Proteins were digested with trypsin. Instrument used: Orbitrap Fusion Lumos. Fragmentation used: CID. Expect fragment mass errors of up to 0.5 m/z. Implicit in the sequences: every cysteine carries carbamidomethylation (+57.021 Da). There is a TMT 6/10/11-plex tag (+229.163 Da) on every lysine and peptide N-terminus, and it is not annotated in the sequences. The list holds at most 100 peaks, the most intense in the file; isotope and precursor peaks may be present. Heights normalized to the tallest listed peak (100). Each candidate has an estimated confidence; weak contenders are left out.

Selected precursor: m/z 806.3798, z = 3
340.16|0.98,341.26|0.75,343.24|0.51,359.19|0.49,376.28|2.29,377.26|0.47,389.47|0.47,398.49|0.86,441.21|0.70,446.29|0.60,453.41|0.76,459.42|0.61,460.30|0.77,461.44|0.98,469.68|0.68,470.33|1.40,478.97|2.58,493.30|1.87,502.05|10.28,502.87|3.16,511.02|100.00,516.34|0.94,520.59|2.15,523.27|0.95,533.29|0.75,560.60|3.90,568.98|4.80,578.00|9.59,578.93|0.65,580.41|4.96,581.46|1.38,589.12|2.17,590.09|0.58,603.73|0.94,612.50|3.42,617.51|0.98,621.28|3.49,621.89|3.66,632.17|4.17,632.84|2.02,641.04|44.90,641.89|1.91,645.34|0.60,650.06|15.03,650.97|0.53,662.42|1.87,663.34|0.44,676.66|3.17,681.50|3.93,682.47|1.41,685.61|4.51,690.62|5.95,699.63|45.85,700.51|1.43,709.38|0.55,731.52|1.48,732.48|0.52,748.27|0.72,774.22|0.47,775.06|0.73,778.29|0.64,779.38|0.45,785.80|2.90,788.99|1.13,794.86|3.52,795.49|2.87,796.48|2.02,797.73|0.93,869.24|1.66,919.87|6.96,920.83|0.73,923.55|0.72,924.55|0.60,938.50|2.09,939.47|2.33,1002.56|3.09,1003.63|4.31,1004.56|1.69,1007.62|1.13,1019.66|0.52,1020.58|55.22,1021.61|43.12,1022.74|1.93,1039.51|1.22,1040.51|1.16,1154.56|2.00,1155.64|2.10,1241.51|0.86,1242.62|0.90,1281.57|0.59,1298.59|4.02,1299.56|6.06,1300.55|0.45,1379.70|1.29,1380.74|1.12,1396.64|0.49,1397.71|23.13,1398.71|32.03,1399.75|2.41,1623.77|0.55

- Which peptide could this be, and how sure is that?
  SESEM(+15.99)ETDSGVPQNTGM(+15.99)K - near certain, 99%

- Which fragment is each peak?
  y1 at 376.28 | y3 at 580.41 | y4 at 681.50 | y5 at 795.49 | y7 at 1020.58 | y7(2+) at 511.02 | y8(2+) at 560.60 | y9(2+) at 589.12 | b6 at 938.50 | b8(2+) at 578.00 | b9(2+) at 621.28 | b10 at 1298.59 | b10(2+) at 650.06 | b11 at 1397.71 | b11(2+) at 699.63 | y7-18 at 1002.56 | y7-17 at 1003.63 | y7-18(2+) at 502.05 | b9-18(2+) at 612.50 | b10-18(2+) at 641.04 | y1+i at 377.26 | y3+i at 581.46 | y4+i at 682.47 | y7-17+i at 1004.56

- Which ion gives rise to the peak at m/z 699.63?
  The peak at m/z 699.63 belongs to b11(2+), i.e. the first 11 residues (SESEMETDSGV), charge 2+.

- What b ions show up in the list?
  b6, b8, b9, b10 and b11.